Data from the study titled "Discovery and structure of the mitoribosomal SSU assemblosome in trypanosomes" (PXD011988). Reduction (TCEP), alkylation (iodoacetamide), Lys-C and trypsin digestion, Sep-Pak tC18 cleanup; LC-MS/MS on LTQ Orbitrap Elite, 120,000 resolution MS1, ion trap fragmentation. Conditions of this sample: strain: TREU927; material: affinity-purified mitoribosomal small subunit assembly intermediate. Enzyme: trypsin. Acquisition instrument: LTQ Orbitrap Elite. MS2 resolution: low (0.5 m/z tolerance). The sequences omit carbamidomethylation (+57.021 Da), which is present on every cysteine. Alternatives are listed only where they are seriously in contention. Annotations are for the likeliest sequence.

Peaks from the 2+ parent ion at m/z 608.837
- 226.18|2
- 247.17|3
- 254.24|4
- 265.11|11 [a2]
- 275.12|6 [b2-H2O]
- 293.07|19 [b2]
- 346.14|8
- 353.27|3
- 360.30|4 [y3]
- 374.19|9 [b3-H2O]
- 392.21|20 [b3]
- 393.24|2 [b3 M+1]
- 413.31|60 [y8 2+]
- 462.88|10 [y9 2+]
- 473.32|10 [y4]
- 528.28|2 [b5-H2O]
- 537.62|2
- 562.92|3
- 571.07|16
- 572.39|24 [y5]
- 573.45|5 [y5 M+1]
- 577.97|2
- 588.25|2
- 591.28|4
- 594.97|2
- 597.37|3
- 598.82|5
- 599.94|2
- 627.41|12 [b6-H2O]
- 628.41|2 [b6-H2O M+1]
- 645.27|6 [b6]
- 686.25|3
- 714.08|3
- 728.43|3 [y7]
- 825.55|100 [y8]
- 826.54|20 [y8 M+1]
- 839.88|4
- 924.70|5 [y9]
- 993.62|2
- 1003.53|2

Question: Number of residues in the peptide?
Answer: It has 11 residues.

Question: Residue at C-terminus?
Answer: Arginine (R)

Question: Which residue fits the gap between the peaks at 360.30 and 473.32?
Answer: Delta = 113.02; match: leucine or isoleucine (L/I) (residue mass 113.08).

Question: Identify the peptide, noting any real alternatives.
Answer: EYVPGVVLNAR
ID confidence: high

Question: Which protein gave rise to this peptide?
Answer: Uncharacterized protein (Tb08.5H5.370, Q57UK0), residues 45 to 55.

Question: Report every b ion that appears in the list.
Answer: b2, b3 and b6.

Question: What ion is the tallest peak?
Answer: The ion observed at m/z 825.55 is y8. It represents the last 8 residues (PGVVLNAR), charge 1+.